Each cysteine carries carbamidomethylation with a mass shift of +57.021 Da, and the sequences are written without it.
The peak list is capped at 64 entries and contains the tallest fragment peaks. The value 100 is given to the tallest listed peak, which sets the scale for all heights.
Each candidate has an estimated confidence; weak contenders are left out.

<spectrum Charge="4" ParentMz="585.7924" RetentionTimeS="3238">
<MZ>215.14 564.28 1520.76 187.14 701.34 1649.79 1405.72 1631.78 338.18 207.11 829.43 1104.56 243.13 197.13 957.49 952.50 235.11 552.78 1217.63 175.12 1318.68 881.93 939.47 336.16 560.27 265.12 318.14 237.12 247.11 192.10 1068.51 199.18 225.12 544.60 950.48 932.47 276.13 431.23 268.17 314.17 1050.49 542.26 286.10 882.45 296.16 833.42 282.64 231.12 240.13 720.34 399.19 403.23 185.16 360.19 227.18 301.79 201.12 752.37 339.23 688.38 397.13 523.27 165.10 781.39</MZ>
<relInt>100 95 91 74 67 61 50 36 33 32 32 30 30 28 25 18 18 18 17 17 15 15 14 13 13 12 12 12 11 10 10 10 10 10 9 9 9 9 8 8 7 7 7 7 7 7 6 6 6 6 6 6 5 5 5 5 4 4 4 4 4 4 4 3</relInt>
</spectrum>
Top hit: ELAYTLEN[Deamidated]STLFQKHPEYR, fairly high, 95%
PTMs: deamidation on N8; Theoretical neutral mass: 2339.1434 Da; Mass error: -1.2 ppm; Species: Sordaria macrospora; Observed mass: 2339.140 Da
Fragment ions:
- y1 +R, 175.12
- y2 +Y, 338.18
- y4 +PE, 564.28
- y4++, 282.64
- y5 +H, 701.34
- y6 +K, 829.43
- y7 +Q, 957.49
- y8 +F, 1104.56
- y8++, 552.78
- y9 +L, 1217.63
- y11 +ST, 1405.72
- y12 +N[Deamidated], 1520.76
- y13 +E, 1649.79
- y14++ +L, 881.93
- y15++ +T, 932.47
- b2 +EL, 243.13
- b3 +A, 314.17
- y12-NH3++, 752.37
- y13-H2O, 1631.78
- b2-H2O, 225.12
- b3-H2O, 296.16
- b5-H2O, 560.27
- a2, 215.14
- internal AY-CO, 207.11
- internal AY, 235.11
- internal YT-CO, 237.12
- internal YT-H2O, 247.11
- internal YT, 265.12
- internal FQ, 276.13
- internal AYT-H2O, 318.14
- internal AYT, 336.16

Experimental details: The sample was obtained from Sordaria macrospora. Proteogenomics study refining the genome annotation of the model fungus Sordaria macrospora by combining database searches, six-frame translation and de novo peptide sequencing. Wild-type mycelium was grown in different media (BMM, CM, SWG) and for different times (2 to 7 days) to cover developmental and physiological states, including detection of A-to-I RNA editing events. Experimental condition: strain: R19027 (wild type); genotype: wild type; genome: PRJNA391581; material: mycelium; time: 7 days; medium: BMM liquid medium; method: trypsin digestion, pH 8. The proteins underwent trypsin digestion.